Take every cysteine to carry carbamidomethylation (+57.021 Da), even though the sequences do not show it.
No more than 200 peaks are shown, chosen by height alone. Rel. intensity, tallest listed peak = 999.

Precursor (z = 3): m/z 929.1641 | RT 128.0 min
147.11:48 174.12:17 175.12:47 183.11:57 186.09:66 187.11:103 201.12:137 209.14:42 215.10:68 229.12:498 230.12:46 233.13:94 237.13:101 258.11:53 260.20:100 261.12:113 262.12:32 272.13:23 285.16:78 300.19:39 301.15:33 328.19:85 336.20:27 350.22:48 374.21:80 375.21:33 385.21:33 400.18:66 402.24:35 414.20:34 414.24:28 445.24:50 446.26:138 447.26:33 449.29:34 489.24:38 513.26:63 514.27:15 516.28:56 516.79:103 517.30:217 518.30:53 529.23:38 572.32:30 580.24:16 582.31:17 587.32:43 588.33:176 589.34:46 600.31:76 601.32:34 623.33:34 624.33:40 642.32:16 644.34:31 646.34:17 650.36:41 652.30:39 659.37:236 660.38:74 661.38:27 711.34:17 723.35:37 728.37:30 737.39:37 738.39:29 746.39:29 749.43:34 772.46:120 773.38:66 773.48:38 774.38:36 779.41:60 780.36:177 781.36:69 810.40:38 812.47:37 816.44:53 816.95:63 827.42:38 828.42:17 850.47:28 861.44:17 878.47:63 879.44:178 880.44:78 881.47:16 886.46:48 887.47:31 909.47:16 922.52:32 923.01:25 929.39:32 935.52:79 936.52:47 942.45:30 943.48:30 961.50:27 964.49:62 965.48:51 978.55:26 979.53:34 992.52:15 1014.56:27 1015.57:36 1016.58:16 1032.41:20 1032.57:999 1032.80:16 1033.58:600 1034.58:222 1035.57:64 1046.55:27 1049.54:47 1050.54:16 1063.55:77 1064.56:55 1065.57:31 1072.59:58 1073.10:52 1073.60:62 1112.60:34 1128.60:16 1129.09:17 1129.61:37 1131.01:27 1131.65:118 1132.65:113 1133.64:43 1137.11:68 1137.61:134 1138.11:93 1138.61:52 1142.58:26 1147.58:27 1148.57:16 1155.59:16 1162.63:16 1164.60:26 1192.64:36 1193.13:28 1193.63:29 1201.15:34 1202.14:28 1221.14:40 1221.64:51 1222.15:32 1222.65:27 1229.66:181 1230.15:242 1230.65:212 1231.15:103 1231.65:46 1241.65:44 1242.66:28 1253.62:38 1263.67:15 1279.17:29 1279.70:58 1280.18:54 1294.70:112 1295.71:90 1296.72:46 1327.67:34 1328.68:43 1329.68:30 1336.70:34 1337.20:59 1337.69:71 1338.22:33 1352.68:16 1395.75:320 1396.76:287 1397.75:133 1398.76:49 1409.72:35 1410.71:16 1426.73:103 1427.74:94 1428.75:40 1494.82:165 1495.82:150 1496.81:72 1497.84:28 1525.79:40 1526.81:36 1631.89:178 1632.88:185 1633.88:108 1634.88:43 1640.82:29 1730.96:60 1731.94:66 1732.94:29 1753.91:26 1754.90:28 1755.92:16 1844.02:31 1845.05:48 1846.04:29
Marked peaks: y1 = 147.11; int(GQ) = 186.09; int(SV) = 187.11; a2 = 201.12; int(VH-CO) = 209.14; int(DV) = 215.10; b2 = 229.12; b2 isotope = 230.12; int(PY-CO) = 233.13; int(VH) = 237.13; int(QE) = 258.11; y2 = 260.20; int(PY) = 261.12; int(PY) isotope = 262.12; int(DVG) = 272.13; int(VGQ) = 285.16; a3 = 300.19; int(NSV) = 301.15; b3 = 328.19; int(VHV) = 336.20; int(LVH) = 350.22; int(PYI) = 374.21; int(PYI) isotope = 375.21; b4 = 385.21; int(DVGQ) = 400.18; int(VGQE) = 414.20; int(PYIA) = 445.24; y4 = 446.26; y4 isotope = 447.26; int(VLVH) = 449.29; b5 = 513.26; b5 isotope = 514.27; int(PYIAA) = 516.28; y10++ = 516.79; y5 = 517.30; y5 isotope = 518.30; int(PYIAAA) = 587.32; y6 = 588.33; y6 isotope = 589.34; b6 = 642.32; b12++ = 646.34; y7 = 659.37; y7 isotope = 660.38; y7 2nd isotope = 661.38; b14-H2O++ = 737.39; b14++ = 746.39; y8 = 772.46; y15++ = 816.44; y15++ isotope = 816.95; y17++ = 922.52; y17++ isotope = 923.01; y9 = 935.52; b9 = 942.45; y10-H2O = 1014.56; y19++ = 1015.57; y10 = 1032.57; y10 isotope = 1033.58; y10 2nd isotope = 1034.58; y10 3rd isotope = 1035.57; y20++ = 1072.59; y20++ isotope = 1073.10; y20++ 2nd isotope = 1073.60; y21-NH3++ = 1128.60; y11 = 1131.65; y11 isotope = 1132.65; y11 2nd isotope = 1133.64; y21++ = 1137.11; y21++ isotope = 1137.61; y21++ 2nd isotope = 1138.11; y21++ 3rd isotope = 1138.61; y22-NH3++ = 1192.64; y22++ = 1201.15; y23-NH3++ = 1221.14; y23-NH3++ isotope = 1221.64; y23-NH3++ 2nd isotope = 1222.15; y23-NH3++ 3rd isotope = 1222.65; y23++ = 1229.66; y23++ isotope = 1230.15; y23++ 2nd isotope = 1230.65; y23++ 3rd isotope = 1231.15; y24++ = 1279.17; y12 = 1294.70; y12 isotope = 1295.71; y12 2nd isotope = 1296.72; y25++ = 1336.70; y25++ isotope = 1337.20; y25++ 2nd isotope = 1337.69; y13 = 1395.75; y13 isotope = 1396.76; y14 = 1494.82; y14 isotope = 1495.82; y14 2nd isotope = 1496.81; y15 = 1631.89; y15 isotope = 1632.88; y15 2nd isotope = 1633.88; y15 3rd isotope = 1634.88; y16 = 1730.96; b16 = 1753.91; b16 isotope = 1754.90; y17 = 1844.02
Top candidate: IDVGQENSVLVHVTYVPYIAAAGELK
ID confidence: 70%
Other contenders: LDVGQENSVLVHVTYVPYIAAAGELK (25%)
The sequence fits with Ile and with Leu.

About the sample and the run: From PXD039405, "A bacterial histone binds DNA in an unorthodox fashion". The enzyme used for digestion was trypsin. Fragmentation used: HCD.